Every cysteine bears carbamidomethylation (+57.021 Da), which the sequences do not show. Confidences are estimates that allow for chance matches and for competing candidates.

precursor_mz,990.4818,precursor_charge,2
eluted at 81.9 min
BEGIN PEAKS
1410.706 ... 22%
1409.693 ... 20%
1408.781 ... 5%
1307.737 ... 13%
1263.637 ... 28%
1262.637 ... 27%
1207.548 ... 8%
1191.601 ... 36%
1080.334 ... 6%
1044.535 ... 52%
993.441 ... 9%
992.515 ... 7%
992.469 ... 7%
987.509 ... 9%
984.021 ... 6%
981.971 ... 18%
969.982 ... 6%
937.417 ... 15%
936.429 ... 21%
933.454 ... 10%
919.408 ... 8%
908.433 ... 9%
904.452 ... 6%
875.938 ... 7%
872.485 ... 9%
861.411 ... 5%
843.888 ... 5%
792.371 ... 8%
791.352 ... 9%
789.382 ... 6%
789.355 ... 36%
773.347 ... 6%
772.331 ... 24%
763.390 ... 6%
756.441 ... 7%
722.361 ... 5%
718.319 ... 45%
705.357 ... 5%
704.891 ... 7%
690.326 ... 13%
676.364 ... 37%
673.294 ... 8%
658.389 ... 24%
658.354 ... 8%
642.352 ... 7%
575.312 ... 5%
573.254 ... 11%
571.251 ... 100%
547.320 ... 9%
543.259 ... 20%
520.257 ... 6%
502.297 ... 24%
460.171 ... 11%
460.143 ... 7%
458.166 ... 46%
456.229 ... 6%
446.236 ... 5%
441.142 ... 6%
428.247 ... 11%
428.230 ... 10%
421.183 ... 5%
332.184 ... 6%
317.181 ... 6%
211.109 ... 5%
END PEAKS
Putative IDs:
#1 DPMNLFAFGDVDGVGINAK (prob. 98%)
Chemical formula: C88H134N22O28S
Monoisotopic mass: 1978.9459 Da
Precursor mass error: +1.6 ppm
Taxon: Homo sapiens
Measured neutral mass: 1978.949 Da
Explained peaks:
428.230 y9-NH3²⁺
428.247 y4-NH3
441.142 b4-NH3
456.229 int(PMNL)
458.166 b4
502.297 y5
543.259 a5
571.251 b5
658.389 y7
690.326 a6
705.357 y14²⁺
718.319 b6
772.331 b7-NH3
789.355 b7
872.485 y9
875.938 y17-NH3²⁺
908.433 a8
919.408 b8-NH3
936.429 b8
981.971 p-NH3²⁺
987.509 y10
993.441 b9
1044.535 y11
1191.601 y12
1207.548 b11
1262.637 y13
1263.637 y13 iso1
1409.693 y14
1410.706 y14 iso1

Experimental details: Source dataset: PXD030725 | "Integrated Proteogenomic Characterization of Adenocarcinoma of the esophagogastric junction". Species: Homo sapiens. Digest: trypsin. Instrument of acquisition: autoflex.